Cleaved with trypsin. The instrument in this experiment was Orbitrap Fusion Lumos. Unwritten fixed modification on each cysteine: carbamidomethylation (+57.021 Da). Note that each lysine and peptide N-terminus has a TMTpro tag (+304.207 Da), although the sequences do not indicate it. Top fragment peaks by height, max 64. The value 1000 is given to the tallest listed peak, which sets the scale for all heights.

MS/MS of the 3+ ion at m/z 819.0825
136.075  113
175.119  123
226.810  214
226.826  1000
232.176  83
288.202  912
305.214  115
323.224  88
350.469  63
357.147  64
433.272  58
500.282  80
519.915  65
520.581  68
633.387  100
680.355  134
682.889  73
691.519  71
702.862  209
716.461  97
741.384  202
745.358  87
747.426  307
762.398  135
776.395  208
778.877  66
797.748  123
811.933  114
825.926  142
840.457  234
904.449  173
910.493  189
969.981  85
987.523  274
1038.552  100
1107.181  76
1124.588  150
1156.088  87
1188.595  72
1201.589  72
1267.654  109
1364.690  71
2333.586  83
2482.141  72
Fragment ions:
175.119 y1
288.202 y2
500.282 y4
904.449 y8
633.387 b3
747.426 b4
910.493 b5
1038.552 b6
1267.654 b8
702.862 b9^2+
776.395 b10^2+
825.926 b11^2+
741.384 y7-64
840.457 y8-64
987.523 y9-64
1124.588 y10-64
797.748 p-64^3+
136.075 immonium Y
305.214 tag ion
Leading candidate: TNLNYQQTHFVM[Oxidation]SAPDIR 0.99
Mass error: -1.2 ppm
Backbone bonds with an ion: 11 of 17
Order taken from the database: T1-L3, Q7-T8, M12-A14, P15-D16